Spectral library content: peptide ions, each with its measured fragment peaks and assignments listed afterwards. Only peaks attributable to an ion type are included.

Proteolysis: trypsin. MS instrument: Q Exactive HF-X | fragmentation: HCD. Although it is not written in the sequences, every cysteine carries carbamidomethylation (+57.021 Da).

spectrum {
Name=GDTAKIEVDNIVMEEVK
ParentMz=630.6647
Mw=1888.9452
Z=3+
mz: 104.055 ab: 64 ion: imm. M
mz: 129.104 ab: 347 ion: y1-H2O
mz: 130.088 ab: 63 ion: y1-NH3
mz: 147.115 ab: 161 ion: y1
mz: 173.058 ab: 85 ion: b2
mz: 200.142 ab: 94 ion: AK internal
mz: 203.125 ab: 62 ion: VM-CO internal
mz: 230.080 ab: 93 ion: DN internal
mz: 231.119 ab: 55 ion: VM internal
mz: 246.185 ab: 173 ion: y2
mz: 261.094 ab: 54 ion: ME internal
mz: 274.106 ab: 57 ion: b3
mz: 327.133 ab: 75 ion: b4-H2O
mz: 345.146 ab: 60 ion: b4
mz: 357.217 ab: 75 ion: y3-H2O
mz: 375.229 ab: 72 ion: y3
mz: 390.139 ab: 145 ion: MEE internal
mz: 456.235 ab: 71 ion: b9-H2O++
mz: 486.261 ab: 64 ion: y4-H2O
mz: 489.207 ab: 171 ion: VMEE internal
mz: 504.275 ab: 229 ion: y4
mz: 513.254 ab: 67 ion: b10-H2O++
mz: 578.803 ab: 61 ion: b11++
mz: 586.327 ab: 129 ion: b6
mz: 635.315 ab: 730 ion: y5
mz: 715.372 ab: 150 ion: b7
mz: 734.384 ab: 999 ion: y6
mz: 814.443 ab: 119 ion: b8
mz: 847.472 ab: 97 ion: y7
mz: 929.470 ab: 148 ion: b9
mz: 961.522 ab: 54 ion: y8
mz: 1025.507 ab: 55 ion: b10-H2O
mz: 1026.495 ab: 103 ion: b10-NH3
mz: 1043.514 ab: 365 ion: b10
}
Confidence: 99%